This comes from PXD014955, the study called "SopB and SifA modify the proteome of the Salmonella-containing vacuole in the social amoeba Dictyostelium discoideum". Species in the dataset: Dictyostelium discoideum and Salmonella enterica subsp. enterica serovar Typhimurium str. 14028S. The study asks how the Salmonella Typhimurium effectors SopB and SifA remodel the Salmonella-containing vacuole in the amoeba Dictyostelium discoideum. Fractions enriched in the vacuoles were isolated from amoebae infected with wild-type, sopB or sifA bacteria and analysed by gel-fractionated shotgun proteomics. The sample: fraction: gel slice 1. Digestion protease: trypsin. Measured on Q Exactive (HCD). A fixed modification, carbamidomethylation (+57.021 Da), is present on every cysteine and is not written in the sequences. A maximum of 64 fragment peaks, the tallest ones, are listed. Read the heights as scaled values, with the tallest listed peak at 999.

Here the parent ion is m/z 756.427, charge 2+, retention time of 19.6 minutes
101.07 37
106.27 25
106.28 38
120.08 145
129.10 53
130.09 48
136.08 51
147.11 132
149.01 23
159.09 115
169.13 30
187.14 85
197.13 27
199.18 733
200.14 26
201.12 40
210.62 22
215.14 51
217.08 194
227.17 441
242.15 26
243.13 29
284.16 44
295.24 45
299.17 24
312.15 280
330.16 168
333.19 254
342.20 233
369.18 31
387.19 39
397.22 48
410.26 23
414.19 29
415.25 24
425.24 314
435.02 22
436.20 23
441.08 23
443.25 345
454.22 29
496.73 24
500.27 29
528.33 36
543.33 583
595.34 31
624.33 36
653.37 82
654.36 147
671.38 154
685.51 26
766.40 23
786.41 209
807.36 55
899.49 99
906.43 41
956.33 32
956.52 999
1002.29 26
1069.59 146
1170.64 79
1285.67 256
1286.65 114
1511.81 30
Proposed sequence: LLDTIGIDQPLWK 0.99
Modified residues: none
Calculated monoisotopic mass: 1510.8395 Da
Matched intensity: 83%
Bond coverage: 10 of 12
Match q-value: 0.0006
Species: Dictyostelium discoideum
Observed mass: 1510.839 Da
Labelled peaks:
101.07 37 imm. Q
106.27 25 n/a
106.28 38 n/a
120.08 145 n/a
129.10 53 y1-18
130.09 48 y1-17
136.08 51 n/a
147.11 132 y1
149.01 23 n/a
159.09 115 imm. W
169.13 30 n/a
187.14 85 int TI-28
197.13 27 int TI-18
199.18 733 a2
200.14 26 n/a
201.12 40 n/a
210.62 22 n/a
215.14 51 int TI
217.08 194 int DT
227.17 441 b2
242.15 26 n/a
243.13 29 n/a
284.16 44 n/a
295.24 45 n/a
299.17 24 n/a
312.15 280 int LDT-18
330.16 168 int LDT
333.19 254 y2
342.20 233 b3
369.18 31 n/a
387.19 39 int DTIG
397.22 48 int PLW
410.26 23 n/a
414.19 29 int GIDQ
415.25 24 a4
425.24 314 b4-18
435.02 22 n/a
436.20 23 n/a
441.08 23 n/a
443.25 345 b4
454.22 29 n/a
496.73 24 n/a
500.27 29 n/a
528.33 36 n/a
543.33 583 y4
595.34 31 b6-18
624.33 36 n/a
653.37 82 n/a
654.36 147 y5-17
671.38 154 y5
685.51 26 n/a
766.40 23 n/a
786.41 209 y6
807.36 55 n/a
899.49 99 y7
906.43 41 n/a
956.33 32 n/a
956.52 999 y8
1002.29 26 n/a
1069.59 146 y9
1170.64 79 y10
1285.67 256 y11
1286.65 114 n/a
1511.81 30 n/a